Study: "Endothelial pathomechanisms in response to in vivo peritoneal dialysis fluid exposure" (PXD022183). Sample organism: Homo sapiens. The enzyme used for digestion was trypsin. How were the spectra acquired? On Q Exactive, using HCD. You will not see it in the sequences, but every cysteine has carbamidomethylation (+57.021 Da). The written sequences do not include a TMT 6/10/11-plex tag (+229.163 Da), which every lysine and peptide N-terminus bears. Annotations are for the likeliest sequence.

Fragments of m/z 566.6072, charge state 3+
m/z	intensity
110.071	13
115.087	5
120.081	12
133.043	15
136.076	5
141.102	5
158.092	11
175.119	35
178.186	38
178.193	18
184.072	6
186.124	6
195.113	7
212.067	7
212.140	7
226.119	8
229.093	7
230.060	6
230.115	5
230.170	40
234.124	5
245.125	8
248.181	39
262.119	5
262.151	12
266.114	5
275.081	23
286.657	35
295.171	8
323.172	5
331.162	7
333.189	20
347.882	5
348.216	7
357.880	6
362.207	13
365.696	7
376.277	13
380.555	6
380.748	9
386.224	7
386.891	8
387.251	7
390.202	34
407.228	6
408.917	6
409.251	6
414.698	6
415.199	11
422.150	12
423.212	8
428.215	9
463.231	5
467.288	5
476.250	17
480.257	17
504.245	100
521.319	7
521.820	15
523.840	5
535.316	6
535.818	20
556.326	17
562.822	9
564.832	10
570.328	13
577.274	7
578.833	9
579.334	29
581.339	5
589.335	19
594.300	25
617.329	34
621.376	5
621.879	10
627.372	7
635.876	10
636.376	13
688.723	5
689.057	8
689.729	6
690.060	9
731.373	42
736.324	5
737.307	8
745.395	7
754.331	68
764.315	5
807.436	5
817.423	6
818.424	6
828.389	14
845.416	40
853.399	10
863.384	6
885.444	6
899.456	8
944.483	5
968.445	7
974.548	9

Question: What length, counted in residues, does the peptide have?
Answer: The peptide is 12 residues long.

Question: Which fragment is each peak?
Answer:
y1	175.119
y2	262.151
y3	333.189
y4	480.257
y5	594.300
y6	754.331
y7	853.399
b1	390.202
b2	504.245
b3	617.329
b4	731.373
b5	845.416
b6	944.483
y1-NH3	158.092
y2-NH3	245.125
y4-NH3	463.231
y5-NH3	577.274
y6-H2O	736.324
y6-NH3	737.307
b5-NH3	828.389
a1	362.207
a2	476.250
a3	589.335
a5	817.423
NN internal	229.093
NF-CO internal	234.124
NF internal	262.119
CN internal	275.081
CNF internal	422.150
Imm-F	120.081
Imm-C(cam)	133.043
whole tag	230.170
a5 iso1	818.424

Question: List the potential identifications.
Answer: CNINNVCNFASR
Chance of being right: 0.99
Runners-up: nothing close

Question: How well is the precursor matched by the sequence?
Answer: Theoretical m/z 566.6065; mass error +1.2 ppm.

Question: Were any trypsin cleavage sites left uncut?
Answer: No missed cleavages.

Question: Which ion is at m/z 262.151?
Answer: m/z 262.151 = y2; the last 2 residues (SR), charge 1+.

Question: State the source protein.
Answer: Collagen alpha-1(IV) chain (COL4A1, P02462), residues 1505 to 1516 (other genes whose proteins hold it: 1).